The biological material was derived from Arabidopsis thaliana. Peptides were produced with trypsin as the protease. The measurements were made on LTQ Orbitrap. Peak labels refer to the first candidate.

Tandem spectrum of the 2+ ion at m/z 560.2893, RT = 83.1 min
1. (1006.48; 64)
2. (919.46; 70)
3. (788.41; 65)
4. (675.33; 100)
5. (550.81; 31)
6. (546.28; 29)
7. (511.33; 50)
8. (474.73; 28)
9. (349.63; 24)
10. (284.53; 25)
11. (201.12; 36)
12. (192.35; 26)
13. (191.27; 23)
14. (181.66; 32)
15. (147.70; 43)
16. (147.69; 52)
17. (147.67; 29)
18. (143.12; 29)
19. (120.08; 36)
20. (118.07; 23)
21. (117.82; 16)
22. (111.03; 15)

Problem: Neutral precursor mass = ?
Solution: With 1.00728 as the proton mass, (m/z − 1.00728) × 2 = 1118.564 Da.

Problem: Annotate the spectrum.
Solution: 546.28 -> y4, 675.33 -> y5, 788.41 -> y6, 919.46 -> y7, 1006.48 -> y8, 201.12 -> b2

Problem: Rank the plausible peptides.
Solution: LSMLEEIER 0.99

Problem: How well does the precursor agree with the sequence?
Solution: The computed m/z is 560.2894; the error is therefore -0.1 ppm.

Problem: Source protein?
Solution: TSK-associating protein 1 (TSA1, F4ICX9), residues 259 to 267; the same sequence is also encoded elsewhere (other genes: 3).

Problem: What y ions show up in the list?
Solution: y4, y5, y6, y7 and y8.

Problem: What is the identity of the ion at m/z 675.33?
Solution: m/z 675.33 corresponds to y5, i.e. the last 5 residues (EEIER), charge 1+.